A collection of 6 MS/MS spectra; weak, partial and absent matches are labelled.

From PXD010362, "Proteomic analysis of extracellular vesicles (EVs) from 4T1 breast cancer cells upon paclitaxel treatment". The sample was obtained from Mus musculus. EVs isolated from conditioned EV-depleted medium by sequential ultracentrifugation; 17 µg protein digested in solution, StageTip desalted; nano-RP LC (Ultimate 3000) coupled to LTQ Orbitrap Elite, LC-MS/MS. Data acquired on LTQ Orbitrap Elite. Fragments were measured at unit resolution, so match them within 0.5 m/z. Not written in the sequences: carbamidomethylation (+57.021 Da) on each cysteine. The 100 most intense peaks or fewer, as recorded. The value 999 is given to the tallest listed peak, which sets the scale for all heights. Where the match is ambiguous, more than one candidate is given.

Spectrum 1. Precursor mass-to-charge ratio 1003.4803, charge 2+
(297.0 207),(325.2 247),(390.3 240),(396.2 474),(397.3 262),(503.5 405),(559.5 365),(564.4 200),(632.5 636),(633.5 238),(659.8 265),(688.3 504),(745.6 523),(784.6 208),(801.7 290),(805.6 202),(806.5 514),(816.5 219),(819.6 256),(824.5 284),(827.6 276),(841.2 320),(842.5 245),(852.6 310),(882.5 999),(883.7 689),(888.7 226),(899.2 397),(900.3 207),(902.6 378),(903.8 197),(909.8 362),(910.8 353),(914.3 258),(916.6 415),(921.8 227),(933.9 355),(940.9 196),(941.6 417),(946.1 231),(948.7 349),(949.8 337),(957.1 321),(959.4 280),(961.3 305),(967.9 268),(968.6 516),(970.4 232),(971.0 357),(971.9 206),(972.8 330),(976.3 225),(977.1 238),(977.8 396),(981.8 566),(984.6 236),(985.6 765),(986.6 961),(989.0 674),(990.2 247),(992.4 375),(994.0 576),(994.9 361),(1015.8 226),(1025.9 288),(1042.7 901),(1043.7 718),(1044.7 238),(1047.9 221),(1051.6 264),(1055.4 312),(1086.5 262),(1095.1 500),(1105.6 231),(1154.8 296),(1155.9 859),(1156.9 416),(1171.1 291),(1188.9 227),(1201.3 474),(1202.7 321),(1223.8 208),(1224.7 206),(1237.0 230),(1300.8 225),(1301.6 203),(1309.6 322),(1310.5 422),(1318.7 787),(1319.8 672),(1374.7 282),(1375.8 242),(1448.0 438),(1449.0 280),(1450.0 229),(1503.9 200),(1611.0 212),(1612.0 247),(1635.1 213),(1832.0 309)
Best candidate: [-17.0265]-QNVAYEYLCHLEEAKR (very strong, 99%)
Calculated mass: 2004.9364 Da; Stretches of unproven order: Q1-V3, E13-K15
Peak assignments:
b3: 325.2
b4: 396.2
y4: 503.5
b5: 559.5
y5: 632.5
y5 iso1: 633.5
b6: 688.3
y6: 745.6
y7: 882.5
y7 iso1: 883.7
y8: 1042.7
y8 iso1: 1043.7
y9: 1155.9
y9 iso1: 1156.9
y10-H2O: 1300.8
y10: 1318.7
y10 iso1: 1319.8
b11: 1374.7
b11 iso1: 1375.8
y11: 1448.0
y11 iso1: 1449.0
b12: 1503.9
y12: 1611.0
y12 iso1: 1612.0
b15: 1832.0

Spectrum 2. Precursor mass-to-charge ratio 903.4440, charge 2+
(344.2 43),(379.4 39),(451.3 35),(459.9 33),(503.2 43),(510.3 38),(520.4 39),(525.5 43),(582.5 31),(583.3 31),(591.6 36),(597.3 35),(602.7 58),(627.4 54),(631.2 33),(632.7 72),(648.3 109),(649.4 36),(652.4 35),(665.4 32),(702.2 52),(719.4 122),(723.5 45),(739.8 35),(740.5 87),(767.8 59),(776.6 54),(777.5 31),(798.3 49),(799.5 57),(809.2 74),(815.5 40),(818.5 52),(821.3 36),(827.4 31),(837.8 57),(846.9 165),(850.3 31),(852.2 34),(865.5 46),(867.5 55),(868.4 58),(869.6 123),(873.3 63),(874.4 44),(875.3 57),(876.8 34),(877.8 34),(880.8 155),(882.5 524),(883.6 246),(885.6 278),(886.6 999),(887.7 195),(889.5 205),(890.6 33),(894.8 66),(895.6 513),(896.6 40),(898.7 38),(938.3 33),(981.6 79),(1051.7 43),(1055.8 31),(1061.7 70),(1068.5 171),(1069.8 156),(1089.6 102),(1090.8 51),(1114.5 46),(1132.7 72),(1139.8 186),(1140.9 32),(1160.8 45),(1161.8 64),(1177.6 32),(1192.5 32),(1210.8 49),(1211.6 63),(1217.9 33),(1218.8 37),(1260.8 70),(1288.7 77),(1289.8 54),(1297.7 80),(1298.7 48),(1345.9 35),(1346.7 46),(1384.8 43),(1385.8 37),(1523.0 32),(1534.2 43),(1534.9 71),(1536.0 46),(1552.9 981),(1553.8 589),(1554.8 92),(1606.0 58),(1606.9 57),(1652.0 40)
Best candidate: no confident match

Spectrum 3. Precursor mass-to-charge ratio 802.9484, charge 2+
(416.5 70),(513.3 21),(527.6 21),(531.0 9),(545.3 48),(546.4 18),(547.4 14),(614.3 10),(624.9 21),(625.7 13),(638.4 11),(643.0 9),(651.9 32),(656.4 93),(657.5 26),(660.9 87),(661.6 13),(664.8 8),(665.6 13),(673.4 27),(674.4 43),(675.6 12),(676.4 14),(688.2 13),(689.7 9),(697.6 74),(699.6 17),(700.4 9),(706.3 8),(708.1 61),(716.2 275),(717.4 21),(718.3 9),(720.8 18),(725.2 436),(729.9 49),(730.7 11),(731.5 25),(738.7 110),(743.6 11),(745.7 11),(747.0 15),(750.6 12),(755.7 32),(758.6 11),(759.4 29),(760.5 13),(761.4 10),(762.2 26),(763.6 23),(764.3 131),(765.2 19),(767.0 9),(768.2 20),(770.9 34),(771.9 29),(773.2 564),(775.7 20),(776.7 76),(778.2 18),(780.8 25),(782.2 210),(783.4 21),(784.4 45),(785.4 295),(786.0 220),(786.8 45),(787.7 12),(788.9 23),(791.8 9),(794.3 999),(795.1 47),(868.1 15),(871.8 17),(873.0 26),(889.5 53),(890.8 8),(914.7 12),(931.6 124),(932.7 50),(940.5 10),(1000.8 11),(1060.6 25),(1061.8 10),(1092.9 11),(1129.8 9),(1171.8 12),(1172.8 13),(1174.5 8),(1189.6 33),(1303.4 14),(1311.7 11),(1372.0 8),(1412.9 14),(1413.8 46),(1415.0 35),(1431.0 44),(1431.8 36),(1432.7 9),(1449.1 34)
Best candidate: [+42.0106]-LRLLKGS[+79.9663]LGELQR (strong, 95%)
Calculated mass: 1603.8811 Da; Stretches of unproven order: L1-G9, L11-Q12
Peak assignments:
y3: 416.5
y4-H2O: 527.6
y4: 545.3
y4 iso1: 546.4
y6-H2O: 697.6
b12^2+: 716.2
y7-H3PO4: 784.4
prec-H2O^2+: 794.3
b9: 1060.6
b10: 1189.6
b12-NH3: 1413.8
b12-NH3 iso1: 1415.0
b12: 1431.0

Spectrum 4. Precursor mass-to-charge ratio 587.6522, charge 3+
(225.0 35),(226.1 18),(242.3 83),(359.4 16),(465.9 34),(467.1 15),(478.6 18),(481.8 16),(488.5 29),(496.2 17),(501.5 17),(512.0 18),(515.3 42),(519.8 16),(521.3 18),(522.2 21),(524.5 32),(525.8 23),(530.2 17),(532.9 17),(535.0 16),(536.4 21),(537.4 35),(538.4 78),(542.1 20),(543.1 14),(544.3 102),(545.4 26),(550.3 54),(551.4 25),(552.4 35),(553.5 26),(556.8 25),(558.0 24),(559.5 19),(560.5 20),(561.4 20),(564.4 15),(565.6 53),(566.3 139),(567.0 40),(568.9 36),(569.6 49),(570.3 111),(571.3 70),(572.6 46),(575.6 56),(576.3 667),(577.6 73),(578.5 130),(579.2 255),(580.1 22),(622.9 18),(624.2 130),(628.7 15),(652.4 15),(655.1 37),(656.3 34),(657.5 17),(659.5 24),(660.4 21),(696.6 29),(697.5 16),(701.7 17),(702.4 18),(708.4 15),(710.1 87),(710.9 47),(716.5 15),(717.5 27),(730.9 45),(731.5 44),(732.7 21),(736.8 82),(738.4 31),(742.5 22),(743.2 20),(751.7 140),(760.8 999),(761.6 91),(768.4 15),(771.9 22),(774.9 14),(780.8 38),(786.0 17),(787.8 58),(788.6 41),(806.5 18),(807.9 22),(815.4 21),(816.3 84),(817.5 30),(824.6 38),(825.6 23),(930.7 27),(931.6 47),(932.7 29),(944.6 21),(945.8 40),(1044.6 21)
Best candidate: [+42.0106]-DAAFEALGTALKVVGEK (strong, 90%)
Calculated mass: 1759.9356 Da; Stretches of unproven order: D1-A3, F4-E5, A6-G8, T9-L11, K12-K17
Peak assignments:
b5: 576.3
y6: 659.5
y14^2+: 731.5
y9: 944.6

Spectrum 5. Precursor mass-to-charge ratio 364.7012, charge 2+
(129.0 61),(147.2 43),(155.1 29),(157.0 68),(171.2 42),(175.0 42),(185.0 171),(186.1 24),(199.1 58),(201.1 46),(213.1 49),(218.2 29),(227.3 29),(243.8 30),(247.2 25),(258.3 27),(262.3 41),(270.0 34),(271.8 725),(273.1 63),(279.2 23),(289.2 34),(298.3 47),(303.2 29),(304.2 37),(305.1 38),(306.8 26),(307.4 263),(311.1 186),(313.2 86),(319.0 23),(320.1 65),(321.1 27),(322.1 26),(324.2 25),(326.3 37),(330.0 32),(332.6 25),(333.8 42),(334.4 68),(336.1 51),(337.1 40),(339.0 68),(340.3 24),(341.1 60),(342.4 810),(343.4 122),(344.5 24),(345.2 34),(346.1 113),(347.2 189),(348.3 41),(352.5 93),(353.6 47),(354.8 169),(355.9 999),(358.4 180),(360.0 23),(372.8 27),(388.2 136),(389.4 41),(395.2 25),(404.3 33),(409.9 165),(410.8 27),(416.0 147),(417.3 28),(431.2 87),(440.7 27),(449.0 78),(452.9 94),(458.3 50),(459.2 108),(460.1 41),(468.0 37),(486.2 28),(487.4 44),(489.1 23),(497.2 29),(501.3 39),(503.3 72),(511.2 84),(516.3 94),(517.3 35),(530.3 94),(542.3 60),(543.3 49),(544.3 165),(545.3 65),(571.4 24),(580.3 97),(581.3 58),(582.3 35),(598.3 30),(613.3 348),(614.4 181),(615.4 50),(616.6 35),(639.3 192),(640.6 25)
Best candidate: no reliable match

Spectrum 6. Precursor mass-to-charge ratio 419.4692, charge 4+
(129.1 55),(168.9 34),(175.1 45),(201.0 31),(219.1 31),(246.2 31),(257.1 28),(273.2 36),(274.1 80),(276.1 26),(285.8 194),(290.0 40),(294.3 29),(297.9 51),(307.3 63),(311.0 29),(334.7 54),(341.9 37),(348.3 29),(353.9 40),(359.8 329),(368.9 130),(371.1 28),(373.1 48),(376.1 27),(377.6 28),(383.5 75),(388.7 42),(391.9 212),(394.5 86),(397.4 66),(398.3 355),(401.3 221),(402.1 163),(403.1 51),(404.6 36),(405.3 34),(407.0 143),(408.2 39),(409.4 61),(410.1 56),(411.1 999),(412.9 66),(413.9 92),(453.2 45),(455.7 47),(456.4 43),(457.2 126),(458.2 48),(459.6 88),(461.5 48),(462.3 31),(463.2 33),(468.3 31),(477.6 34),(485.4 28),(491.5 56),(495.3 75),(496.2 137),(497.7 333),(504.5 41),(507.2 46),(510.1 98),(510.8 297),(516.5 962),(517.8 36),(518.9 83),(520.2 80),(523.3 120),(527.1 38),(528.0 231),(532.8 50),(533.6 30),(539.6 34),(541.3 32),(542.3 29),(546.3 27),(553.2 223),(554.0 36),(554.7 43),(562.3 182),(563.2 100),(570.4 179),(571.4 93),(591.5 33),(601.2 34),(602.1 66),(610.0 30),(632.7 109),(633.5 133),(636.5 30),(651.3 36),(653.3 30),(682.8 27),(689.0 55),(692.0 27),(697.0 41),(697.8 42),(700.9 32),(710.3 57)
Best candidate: TVSDS[+79.9663]IKKLITSM[+15.9949]R (weak, 40%); or T[+79.9663]VSDSIKKLITSM[+15.9949]R (very weak, 25%); or TVS[+79.9663]DSIKKLITSM[+15.9949]R (very weak, 25%); or TVSDSIKKLIT[+79.9663]SM[+15.9949]R (very weak, 5%)
Peak assignments for the leading candidate:
y1: 175.1
y6^2+: 368.9
y4: 510.1
b5: 570.4